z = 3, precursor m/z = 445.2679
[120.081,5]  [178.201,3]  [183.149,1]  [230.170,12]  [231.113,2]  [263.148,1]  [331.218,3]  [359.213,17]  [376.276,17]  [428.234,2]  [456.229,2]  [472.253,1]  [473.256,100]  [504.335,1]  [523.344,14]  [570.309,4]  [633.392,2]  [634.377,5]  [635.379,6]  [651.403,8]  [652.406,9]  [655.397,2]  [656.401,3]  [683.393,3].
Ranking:
1. (tmt)-ENPLQFK(tmt) [0.99]
PTMs: a TMT 6/10/11-plex tag on the N-terminus and a TMT 6/10/11-plex tag on K7 | Elemental formula: C56[13C]8H102N12[15N]2O16 | Error: +0.9 ppm | Bonds covered: 6 of 6 | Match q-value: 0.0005 | Protein: Radixin (Rdx, P26043) | Species: Mus musculus | Neutral mass: 1332.782 Da
Interpreted peaks: 473.256 -> b2, 359.213 -> b1, 376.276 -> y1, 523.344 -> y2, 230.170 -> tag ion, 651.403 -> y3, 634.377 -> y3-NH3, 120.081 -> imm F, 570.309 -> b3, 331.218 -> a1, 683.393 -> b4, 655.397 -> a4, 456.229 -> b2-NH3, 633.392 -> y3-H2O

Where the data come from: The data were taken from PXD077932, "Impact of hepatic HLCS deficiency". The origin of the sample is Mus musculus. The sample: run type: fraction series; material: liver; genotype: Hlcs floxed; time: 24 h fasted; tmt mix: eGFP-injected control and iCre-injected Hlcs liver knockout; fraction: 6. Digest: trypsin. For these measurements the instrument was Orbitrap Fusion Lumos and fragmentation was done by HCD.